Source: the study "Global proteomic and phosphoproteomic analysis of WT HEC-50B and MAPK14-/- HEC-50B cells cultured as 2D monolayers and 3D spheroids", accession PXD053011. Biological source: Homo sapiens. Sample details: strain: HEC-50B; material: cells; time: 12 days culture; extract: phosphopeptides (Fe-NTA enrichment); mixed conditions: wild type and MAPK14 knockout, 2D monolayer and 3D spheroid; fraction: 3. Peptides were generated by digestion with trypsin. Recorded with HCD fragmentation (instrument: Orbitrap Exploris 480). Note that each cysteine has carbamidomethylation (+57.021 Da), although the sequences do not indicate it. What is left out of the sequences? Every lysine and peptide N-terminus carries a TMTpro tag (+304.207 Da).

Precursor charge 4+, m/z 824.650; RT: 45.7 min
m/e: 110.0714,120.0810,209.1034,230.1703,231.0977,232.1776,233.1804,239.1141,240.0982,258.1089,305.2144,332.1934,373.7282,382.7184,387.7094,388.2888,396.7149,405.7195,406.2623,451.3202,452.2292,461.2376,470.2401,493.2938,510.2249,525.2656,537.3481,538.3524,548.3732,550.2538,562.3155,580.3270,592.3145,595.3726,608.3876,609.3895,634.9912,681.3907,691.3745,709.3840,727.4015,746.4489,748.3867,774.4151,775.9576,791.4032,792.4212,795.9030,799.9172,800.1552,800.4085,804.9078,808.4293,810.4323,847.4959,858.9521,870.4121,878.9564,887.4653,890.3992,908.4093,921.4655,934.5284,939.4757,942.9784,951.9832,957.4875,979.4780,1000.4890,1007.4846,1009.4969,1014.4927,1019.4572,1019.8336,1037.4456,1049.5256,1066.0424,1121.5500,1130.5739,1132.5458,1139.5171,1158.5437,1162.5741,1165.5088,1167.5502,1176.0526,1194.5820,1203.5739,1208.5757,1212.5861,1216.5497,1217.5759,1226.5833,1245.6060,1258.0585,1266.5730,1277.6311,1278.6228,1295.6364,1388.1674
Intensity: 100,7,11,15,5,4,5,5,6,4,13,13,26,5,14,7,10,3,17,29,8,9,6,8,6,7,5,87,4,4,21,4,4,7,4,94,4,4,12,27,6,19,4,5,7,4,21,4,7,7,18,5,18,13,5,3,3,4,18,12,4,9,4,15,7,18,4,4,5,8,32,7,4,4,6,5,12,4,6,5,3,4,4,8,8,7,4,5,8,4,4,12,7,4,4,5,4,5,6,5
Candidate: TSS[Phospho]FTEQLDEGTPNRENASTHASK
Confidence: toss-up
Other candidates: TSSFT[Phospho]EQLDEGTPNRENASTHASK - toss-up
Protein match: Isoform 5 of Golgin subfamily A member 4 (GOLGA4, Q13439-5)
Protein's organism: Homo sapiens
Marked peaks under the best match: {"451.3202": "y1", "538.3524": "y2", "609.3895": "y3", "746.4489": "y4", "373.7282": "y4^2+", "847.4959": "y5", "934.5284": "y6", "808.4293": "y12^2+", "858.9521": "y13^2+", "887.4653": "y14^2+", "951.9832": "y15^2+", "634.9912": "y15^3+", "1009.4969": "y16^2+", "1066.0424": "y17^2+", "1194.5820": "y19^2+", "406.2623": "b1", "493.2938": "b2", "908.4093": "b5", "1037.4456": "b6", "1165.5088": "b7", "799.9172": "y12-NH3^2+", "878.9564": "y14-NH3^2+", "942.9784": "y15-H2O^2+", "1000.4890": "y16-H2O^2+", "1121.5500": "y18-NH3^2+", "562.3155": "b3-H3PO4", "709.3840": "b4-H3PO4", "810.4323": "b5-H3PO4", "890.3992": "b5-H2O", "939.4757": "b6-H3PO4", "1295.6364": "b9-H3PO4", "1132.5458": "b18-H3PO4^2+", "1176.0526": "b19-H3PO4^2+", "1226.5833": "b20-H3PO4^2+", "1266.5730": "b20-H2O^2+", "800.1552": "prec-H3PO4^4+", "209.1034": "int HA", "231.0977": "int TE", "239.1141": "int TH", "240.0982": "int EQ-H2O", "258.1089": "int EQ", "110.0714": "imm H", "120.0810": "imm F", "305.2144": "tag ion", "800.4085": "prec-H3PO4^4+ 13C"}